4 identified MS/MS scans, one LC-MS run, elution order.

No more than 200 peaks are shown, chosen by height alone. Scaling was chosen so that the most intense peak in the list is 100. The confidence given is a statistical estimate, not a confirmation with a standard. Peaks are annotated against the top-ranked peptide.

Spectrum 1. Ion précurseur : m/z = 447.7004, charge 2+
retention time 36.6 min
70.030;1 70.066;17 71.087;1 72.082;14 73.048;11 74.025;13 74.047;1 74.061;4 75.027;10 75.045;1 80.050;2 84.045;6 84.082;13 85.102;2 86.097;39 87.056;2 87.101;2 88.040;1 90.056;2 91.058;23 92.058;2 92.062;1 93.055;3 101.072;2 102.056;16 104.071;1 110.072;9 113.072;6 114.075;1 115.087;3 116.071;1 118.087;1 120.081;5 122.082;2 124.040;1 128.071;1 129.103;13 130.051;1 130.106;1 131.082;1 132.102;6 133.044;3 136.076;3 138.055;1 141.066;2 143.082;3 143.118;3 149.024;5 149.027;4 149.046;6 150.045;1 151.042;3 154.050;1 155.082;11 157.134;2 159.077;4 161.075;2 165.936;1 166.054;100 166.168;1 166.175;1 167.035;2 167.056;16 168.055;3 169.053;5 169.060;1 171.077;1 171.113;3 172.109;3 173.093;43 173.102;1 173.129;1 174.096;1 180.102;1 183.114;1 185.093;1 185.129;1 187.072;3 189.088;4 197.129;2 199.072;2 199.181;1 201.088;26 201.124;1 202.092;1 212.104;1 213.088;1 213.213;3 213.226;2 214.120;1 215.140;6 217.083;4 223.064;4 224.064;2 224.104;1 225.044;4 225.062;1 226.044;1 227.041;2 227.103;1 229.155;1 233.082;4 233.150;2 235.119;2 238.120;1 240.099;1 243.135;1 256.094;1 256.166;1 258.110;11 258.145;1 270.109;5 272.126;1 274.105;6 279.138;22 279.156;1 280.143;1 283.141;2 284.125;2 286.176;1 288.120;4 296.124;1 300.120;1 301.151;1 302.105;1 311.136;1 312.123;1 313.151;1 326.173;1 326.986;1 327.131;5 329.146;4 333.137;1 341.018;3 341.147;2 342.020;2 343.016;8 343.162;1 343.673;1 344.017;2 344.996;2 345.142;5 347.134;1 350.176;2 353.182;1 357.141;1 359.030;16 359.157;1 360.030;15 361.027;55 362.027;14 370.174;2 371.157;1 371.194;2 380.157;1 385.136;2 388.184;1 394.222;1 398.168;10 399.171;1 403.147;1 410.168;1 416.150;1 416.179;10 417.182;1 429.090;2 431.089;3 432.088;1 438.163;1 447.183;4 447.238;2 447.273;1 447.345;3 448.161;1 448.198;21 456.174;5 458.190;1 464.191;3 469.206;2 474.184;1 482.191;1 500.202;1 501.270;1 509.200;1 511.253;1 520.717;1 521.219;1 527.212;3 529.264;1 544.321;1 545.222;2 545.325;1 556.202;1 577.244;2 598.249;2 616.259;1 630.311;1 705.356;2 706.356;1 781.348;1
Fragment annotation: 166.054 -> y1, 173.093 -> a2, 86.097 -> imm. L/I, 201.088 -> b2, 279.138 -> y2, 102.056 -> imm. E, 258.110 -> ADA internal, 274.105 -> SAD internal, 215.140 -> y2-CH4SO, 84.045 -> imm. E-H2O, 345.142 -> SADA internal, 270.109 -> b3-H2O, 456.174 -> b5-H2O, 288.120 -> b3, 329.146 -> ADAA internal, 527.212 -> b6-H2O, 87.101 -> imm. L/I 13C, 350.176 -> y3, 341.147 -> b4-H2O, 545.222 -> b6, 598.249 -> b7-H2O, 371.194 -> DAAI internal, 174.096 -> a2 13C, 474.184 -> b5, 616.259 -> b7, 630.311 -> y7-CH4SO, 256.094 -> SAD-H2O internal, 286.176 -> y3-CH4SO, 88.040 -> imm. D, 256.166 -> AAI internal, 280.143 -> y2 13C, 403.147 -> ESAD internal, 202.092 -> b2 13C, 359.157 -> b4
Peptide: AESADAAIM[Oxidation]
Est. probability: 0.99
Theoretical neutral mass: 893.3800 Da
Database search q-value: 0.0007
From protein: Contactin-associated protein-like 2 (CNTNAP2, Q9UHC6)

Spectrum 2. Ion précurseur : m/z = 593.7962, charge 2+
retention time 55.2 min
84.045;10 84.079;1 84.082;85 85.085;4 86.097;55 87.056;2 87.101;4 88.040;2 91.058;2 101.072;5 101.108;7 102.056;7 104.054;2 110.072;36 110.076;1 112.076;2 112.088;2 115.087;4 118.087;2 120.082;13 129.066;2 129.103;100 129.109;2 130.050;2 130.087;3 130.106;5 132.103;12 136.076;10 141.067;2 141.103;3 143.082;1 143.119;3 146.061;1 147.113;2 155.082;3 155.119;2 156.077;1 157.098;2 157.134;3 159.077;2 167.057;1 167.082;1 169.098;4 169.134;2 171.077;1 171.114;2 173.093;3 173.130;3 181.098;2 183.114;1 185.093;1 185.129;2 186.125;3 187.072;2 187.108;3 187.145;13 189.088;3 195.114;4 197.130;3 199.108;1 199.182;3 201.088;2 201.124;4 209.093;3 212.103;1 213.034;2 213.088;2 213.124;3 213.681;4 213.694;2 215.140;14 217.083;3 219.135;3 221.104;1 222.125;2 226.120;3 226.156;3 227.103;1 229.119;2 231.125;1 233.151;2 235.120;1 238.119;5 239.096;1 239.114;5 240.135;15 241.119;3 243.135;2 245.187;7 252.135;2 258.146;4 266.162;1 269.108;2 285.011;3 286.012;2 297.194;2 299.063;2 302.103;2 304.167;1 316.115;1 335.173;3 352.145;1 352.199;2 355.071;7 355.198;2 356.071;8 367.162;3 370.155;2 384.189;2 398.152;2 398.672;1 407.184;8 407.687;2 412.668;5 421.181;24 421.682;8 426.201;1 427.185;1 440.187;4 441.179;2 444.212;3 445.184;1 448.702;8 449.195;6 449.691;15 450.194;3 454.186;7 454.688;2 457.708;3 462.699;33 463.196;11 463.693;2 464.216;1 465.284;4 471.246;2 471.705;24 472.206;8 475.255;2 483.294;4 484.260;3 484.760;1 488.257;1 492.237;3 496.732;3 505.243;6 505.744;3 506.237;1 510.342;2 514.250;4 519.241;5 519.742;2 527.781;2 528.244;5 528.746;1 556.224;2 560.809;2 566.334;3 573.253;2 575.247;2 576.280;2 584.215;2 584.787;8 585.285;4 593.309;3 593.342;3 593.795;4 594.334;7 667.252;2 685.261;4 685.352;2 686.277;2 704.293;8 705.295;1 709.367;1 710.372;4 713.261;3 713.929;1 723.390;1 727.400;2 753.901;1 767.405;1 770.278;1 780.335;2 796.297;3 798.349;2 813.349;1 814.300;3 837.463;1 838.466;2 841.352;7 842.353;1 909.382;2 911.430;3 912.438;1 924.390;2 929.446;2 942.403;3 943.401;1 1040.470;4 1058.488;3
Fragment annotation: 84.082 -> imm. K-NH3, 86.097 -> imm. L/I, 110.072 -> imm. H, 462.699 -> b8-H2O^2+, 471.705 -> b8^2+, 421.181 -> b7^2+, 240.135 -> b2-H2O, 132.103 -> y1, 84.045 -> imm. E-H2O, 704.293 -> b6, 584.787 -> precursor-H2O^2+, 421.682 -> b7^2+ 13C, 472.206 -> b8^2+ 13C, 245.187 -> y2, 101.108 -> a1, 841.352 -> b7, 102.056 -> imm. E, 519.241 -> b9-H2O^2+, 528.244 -> b9^2+, 412.668 -> b7-NH3^2+, 465.284 -> y4-H2O, 258.146 -> b2, 1040.470 -> y9-H2O, 483.294 -> y4, 87.101 -> imm. L/I 13C, 85.085 -> imm. K-NH3 13C, 593.795 -> precursor^2+, 585.285 -> precursor-H2O^2+ 13C, 911.430 -> y8-H2O, 942.403 -> b8, 444.212 -> b4, 1058.488 -> y9, 241.119 -> b2-NH3, 929.446 -> y8, 519.742 -> b9-H2O^2+ 13C, 104.054 -> imm. M, 556.224 -> b5-NH3, 398.152 -> EMH internal, 924.390 -> b8-H2O, 352.199 -> HTL internal, 88.040 -> imm. D, 370.155 -> MHT internal, 573.253 -> b5, 842.353 -> b7 13C, 426.201 -> b4-H2O, 427.185 -> b4-NH3, 705.295 -> b6 13C, 316.115 -> EAD internal, 528.746 -> b9^2+ 13C, 943.401 -> b8 13C, 912.438 -> y8-H2O 13C, 352.145 -> MHT-H2O internal
Peptide: KEADEMHTLL
Est. probability: 0.99
Theoretical neutral mass: 1185.5700 Da
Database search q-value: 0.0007
From protein: Kinectin (KTN1, Q86UP2)

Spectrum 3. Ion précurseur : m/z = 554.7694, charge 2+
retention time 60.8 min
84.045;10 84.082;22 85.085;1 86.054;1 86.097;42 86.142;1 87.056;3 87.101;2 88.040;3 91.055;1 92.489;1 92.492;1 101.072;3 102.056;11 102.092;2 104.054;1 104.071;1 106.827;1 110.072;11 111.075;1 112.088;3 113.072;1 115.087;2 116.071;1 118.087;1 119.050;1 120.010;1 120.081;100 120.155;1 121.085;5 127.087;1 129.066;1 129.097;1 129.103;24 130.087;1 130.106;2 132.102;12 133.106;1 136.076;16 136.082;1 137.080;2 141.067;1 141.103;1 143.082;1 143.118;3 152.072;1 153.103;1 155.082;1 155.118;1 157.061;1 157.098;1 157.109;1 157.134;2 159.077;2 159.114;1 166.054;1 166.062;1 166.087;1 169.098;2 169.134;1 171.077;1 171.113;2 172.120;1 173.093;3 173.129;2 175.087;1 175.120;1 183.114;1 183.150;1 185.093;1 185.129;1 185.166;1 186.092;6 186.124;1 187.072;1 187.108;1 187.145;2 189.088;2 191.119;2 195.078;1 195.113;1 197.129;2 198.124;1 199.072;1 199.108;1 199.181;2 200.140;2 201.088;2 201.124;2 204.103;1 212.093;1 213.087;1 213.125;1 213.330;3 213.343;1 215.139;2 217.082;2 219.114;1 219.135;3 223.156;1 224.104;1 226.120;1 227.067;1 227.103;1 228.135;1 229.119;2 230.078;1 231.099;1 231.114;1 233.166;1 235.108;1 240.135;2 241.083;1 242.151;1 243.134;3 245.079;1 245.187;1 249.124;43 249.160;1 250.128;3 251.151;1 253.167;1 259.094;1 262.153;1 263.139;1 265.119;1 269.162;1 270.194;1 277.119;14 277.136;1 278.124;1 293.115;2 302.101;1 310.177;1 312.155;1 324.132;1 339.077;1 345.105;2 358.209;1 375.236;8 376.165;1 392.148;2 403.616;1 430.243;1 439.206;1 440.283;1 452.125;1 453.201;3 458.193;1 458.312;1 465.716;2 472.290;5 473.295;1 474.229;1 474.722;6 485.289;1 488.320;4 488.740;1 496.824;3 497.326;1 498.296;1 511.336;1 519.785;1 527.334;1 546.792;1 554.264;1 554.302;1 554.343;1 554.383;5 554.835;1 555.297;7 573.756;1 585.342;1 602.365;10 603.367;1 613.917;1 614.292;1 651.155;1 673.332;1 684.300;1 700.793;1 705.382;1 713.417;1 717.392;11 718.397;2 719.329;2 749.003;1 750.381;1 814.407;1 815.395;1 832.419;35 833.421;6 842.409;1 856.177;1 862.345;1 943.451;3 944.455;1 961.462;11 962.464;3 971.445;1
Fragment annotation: 120.081 -> imm. F, 249.124 -> a2, 86.097 -> imm. L/I, 832.419 -> y7, 277.119 -> b2, 132.102 -> y1, 961.462 -> y8, 717.392 -> y6, 102.056 -> imm. E, 84.045 -> imm. E-H2O, 602.365 -> y5, 375.236 -> y3, 833.421 -> y7 13C, 121.085 -> imm. F 13C, 488.320 -> y4, 250.128 -> a2 13C, 112.088 -> imm. R-NH3, 943.451 -> y8-H2O, 962.464 -> y8 13C, 88.040 -> imm. D, 87.056 -> imm. N, 219.135 -> y2, 87.101 -> imm. L/I 13C, 217.082 -> ED-CO internal, 392.148 -> b3, 718.397 -> y6 13C, 201.124 -> y2-H2O, 200.140 -> NI-CO internal, 345.105 -> DDN internal, 815.395 -> y7-NH3, 603.367 -> y5 13C, 814.407 -> y7-H2O, 227.067 -> ED-H2O internal, 228.135 -> NI internal, 358.209 -> y3-NH3, 133.106 -> y1 13C, 458.193 -> DDNI internal, 270.194 -> IR internal, 230.078 -> DN internal, 944.455 -> y8-H2O 13C, 245.079 -> ED internal, 278.124 -> b2 13C, 585.342 -> y5-NH3
Peptide: FEDDNIRSL
Est. probability: 0.99
Theoretical neutral mass: 1107.5197 Da
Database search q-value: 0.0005
From protein: Glucoside xylosyltransferase 1 (GXYLT1, Q4G148)

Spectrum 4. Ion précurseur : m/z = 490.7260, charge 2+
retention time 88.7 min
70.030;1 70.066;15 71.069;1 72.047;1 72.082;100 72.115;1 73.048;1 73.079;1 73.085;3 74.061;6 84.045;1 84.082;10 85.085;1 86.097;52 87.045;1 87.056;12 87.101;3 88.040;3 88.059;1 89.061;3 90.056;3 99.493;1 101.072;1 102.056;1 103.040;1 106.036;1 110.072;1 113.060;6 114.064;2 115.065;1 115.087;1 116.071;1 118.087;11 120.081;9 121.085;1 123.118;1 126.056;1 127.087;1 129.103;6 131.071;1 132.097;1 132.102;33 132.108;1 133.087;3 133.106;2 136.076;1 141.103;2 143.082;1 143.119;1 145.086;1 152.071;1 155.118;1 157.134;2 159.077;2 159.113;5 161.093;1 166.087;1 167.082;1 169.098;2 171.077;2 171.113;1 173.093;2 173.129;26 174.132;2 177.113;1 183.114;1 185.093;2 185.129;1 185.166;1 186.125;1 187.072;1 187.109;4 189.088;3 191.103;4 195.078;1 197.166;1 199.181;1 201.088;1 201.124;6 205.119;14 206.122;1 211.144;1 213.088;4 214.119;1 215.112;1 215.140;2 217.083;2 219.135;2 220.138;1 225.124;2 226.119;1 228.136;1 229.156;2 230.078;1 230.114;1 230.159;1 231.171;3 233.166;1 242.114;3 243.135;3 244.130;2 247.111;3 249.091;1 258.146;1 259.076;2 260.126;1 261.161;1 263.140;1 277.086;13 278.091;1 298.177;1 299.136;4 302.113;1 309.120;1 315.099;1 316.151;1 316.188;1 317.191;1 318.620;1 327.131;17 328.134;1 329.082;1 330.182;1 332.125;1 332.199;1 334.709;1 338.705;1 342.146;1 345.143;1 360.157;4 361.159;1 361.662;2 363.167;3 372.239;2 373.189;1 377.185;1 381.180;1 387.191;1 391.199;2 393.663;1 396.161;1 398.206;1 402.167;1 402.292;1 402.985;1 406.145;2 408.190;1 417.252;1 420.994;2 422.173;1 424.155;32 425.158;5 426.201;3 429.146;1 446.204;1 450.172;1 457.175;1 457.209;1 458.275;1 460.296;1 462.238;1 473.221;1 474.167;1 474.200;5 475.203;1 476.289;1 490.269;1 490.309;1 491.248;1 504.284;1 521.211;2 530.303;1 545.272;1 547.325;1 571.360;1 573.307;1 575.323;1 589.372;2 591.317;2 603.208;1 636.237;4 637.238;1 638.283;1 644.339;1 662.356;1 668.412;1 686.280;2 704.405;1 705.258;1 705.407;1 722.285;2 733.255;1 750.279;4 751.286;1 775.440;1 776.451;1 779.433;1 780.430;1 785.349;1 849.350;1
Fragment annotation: 72.082 -> imm. V, 86.097 -> imm. L/I, 132.102 -> y1, 424.155 -> b3, 327.131 -> PDN internal, 70.066 -> imm. P, 277.086 -> b2, 87.056 -> imm. N, 120.081 -> imm. F, 425.158 -> b3 13C, 474.200 -> FPDN internal, 636.237 -> b5, 750.279 -> b6, 213.088 -> b2-CH4SO, 360.157 -> b3-CH4SO, 231.171 -> y2, 426.201 -> PDNV internal, 87.101 -> imm. L/I 13C, 88.040 -> imm. D, 133.106 -> y1 13C, 259.076 -> b2-H2O, 722.285 -> a6, 406.145 -> b3-H2O, 686.280 -> b6-CH4SO, 521.211 -> b4, 84.045 -> imm. E-H2O, 249.091 -> a2, 396.161 -> a3, 733.255 -> b6-NH3, 71.069 -> imm. P 13C, 102.056 -> imm. E, 637.238 -> b5 13C, 751.286 -> b6 13C, 186.125 -> NV-CO internal, 785.349 -> b7-CH4SO, 849.350 -> b7, 475.203 -> FPDN internal 13C, 328.134 -> PDN internal 13C, 457.209 -> b4-CH4SO, 361.159 -> b3-CH4SO 13C, 230.078 -> DN internal, 121.085 -> imm. F 13C, 214.119 -> NV internal, 278.091 -> b2 13C, 88.059 -> imm. N 13C
Peptide: M[Oxidation]EFPDNVL
Est. probability: 0.99
Theoretical neutral mass: 979.4321 Da
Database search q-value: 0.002
From protein: Gametogenetin-binding protein 2 (GGNBP2, Q9H3C7)
Likely interfering peptide: SLDKFLASV (2+, m/z 490.28): 118.087 -> y1, 201.124 -> b2, 205.119 -> y2, 316.151 -> b3, 591.317 -> b5, 704.405 -> b6, 775.440 -> b7, 779.433 -> y7

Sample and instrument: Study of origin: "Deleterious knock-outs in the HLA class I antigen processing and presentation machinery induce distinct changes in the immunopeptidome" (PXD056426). Organism of origin: Homo sapiens. The sample: strain: HAP1; material: cultured cells; extract: HLA class I immunopeptides (W6/32 immunoprecipitation). Peptides analyzed as is, no protease digest. The measurements used Q Exactive HF as the mass spectrometer and HCD for fragmentation.